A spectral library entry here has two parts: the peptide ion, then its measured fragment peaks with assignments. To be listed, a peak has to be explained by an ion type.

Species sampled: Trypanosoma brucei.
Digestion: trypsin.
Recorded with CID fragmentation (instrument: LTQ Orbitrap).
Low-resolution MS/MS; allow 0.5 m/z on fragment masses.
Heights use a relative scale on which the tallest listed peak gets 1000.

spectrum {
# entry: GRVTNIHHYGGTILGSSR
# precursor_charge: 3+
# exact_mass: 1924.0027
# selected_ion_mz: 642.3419
mz,Relative,Annotation
386.40,58,a4+
406.44,120,y4+
458.45,556,b8++
519.34,90,y5+
528.43,65,b5+
540.07,523,b9++
568.52,151,b10++
574.45,291,y11++
613.52,198,a6+
623.57,203,b6-H2O+ or y17+++
632.74,398,y6+
695.02,64,b13-H2O++
704.04,60,b13++
760.70,158,b14++
778.57,1000,b7+
779.66,213,b7+ isotope
789.04,77,b15++
790.67,83,y8+
847.63,553,y9+
848.54,175,y9+ isotope
992.67,61,y10-H2O+
1010.65,533,y10+
1011.60,206,y10+ isotope
1147.64,67,y11+
1148.58,50,y11+ isotope
}
Confidence in the match: confident

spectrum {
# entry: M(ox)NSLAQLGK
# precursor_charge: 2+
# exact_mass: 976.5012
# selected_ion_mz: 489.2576
mz,Relative,Annotation
204.13,95,y2+
245.09,35,b2-NH3+
262.13,120,b2+
317.31,86,y3+
349.14,81,b3+
444.19,56,b4-H2O+
445.33,98,y4+
462.11,54,b4+
480.56,1000,precursor-H2O++
516.49,145,y5+
533.25,33,b5+
629.51,153,y6+
661.25,37,b6+
698.53,75,y7-H2O+
716.51,229,y7+
717.51,10,y7+ isotope
756.42,23,b7-H2O+
757.33,59,b7-NH3+
774.37,153,b7+
775.38,19,b7+ isotope
}
Confidence in the match: confident

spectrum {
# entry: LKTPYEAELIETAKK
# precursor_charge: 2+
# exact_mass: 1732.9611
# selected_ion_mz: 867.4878
mz,Relative,Annotation
325.23,65,b3-H2O+
343.38,60,b3+
447.39,32,y4+
576.47,48,y5+
648.06,61,y11++
696.48,176,y12++
738.11,200,y13-H2O++
747.09,699,y13++
794.58,148,b14++
802.52,100,y7+
858.68,65,precursor-H2O++
931.65,28,y8+
932.60,31,b8+
1158.66,114,b10+
1269.82,29,b11-H2O+
1287.53,127,b11+
1294.62,32,y11+
1373.76,90,y12-H2O+
1391.67,1000,y12+
1392.74,163,y12+ isotope
1441.81,69,b13-H2O+
1459.61,134,b13+
1474.62,171,y13-H2O+
1492.77,292,y13+
1493.70,29,y13+ isotope
}
Confidence in the match: confident

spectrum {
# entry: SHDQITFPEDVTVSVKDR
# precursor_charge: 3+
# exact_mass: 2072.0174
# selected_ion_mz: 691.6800
mz,Relative,Annotation
581.41,186,b5+
682.22,1000,b6+
747.22,383,y13++
803.33,138,y14++
804.31,170,y7+
829.49,127,b7+
867.75,176,y15++
925.05,422,y16++
950.22,138,b17++
}
Confidence in the match: confident